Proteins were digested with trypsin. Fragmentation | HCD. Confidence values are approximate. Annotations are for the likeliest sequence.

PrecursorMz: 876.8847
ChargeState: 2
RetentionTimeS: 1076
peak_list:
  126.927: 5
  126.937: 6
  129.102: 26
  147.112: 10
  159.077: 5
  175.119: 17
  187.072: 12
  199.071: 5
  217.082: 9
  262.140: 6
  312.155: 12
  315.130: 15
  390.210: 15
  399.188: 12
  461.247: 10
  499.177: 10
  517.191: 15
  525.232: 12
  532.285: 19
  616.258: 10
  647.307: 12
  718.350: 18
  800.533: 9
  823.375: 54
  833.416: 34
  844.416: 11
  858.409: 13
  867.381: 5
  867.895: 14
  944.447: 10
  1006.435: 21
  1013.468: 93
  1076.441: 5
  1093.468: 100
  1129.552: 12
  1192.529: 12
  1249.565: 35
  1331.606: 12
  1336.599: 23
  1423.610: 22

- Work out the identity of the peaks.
  159.077 -> internal AS, 175.119 -> y1, 187.072 -> internal AD, 199.071 -> b2-18, 217.082 -> b2, 312.155 -> b3-18, 390.210 -> y3, 399.188 -> b4-18, 461.247 -> y4, 532.285 -> y5, 647.307 -> y6, 718.350 -> y7, 867.895 -> precursor-18^2, 1006.435 -> y9, 1076.441 -> y10-17, 1093.468 -> y10, 1192.529 -> y11, 1249.565 -> y12, 1336.599 -> y13, 1423.610 -> y14

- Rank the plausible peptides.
  #1 ESISSGVSQC[Carbamidomethyl]ADAASQR (strong, 90%)

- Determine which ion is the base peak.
  The annotation at m/z 1093.468 is y10, which stands for the last 10 residues (SQCADAASQR), charge 1+.